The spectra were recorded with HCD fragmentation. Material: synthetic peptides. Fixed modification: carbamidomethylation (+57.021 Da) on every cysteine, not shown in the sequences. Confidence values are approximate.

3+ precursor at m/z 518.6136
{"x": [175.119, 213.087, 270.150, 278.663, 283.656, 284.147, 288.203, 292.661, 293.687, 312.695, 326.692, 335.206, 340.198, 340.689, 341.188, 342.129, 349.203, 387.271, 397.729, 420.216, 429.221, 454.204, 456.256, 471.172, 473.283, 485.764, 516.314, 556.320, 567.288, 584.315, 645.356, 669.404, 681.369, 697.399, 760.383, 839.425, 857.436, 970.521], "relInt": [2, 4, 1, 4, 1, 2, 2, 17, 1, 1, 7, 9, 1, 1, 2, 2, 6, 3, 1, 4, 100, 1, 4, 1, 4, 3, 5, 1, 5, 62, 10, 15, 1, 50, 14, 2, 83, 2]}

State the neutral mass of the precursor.
1552.819 Da, which is the difference m/z − 1.00728 multiplied by 3.

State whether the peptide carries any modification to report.
Nope.

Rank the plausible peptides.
{"GRELQIPDEEVLR": "99%"}

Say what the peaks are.
175.119 y1 +R; 288.203 y2 +L; 387.271 y3 +V; 516.314 y4 +E; 645.356 y5 +E; 760.383 y6 +D; 857.436 y7 +P; 429.221 y7++; 970.521 y8 +I; 485.764 y8++; 456.256 b4; 584.315 b5 +Q; 292.661 b5++; 697.399 b6 +I; 349.203 b6++; 397.729 b7++ +P; 839.425 y7-H2O; 420.216 y7-H2O++; 567.288 b5-NH3; 283.656 b5-H2O++; 284.147 b5-NH3++; 340.198 b6-H2O++; 340.689 b6-NH3++; 556.320 a5; 669.404 a6; 213.087 PD internal; 342.129 PDE internal; 471.172 PDEE internal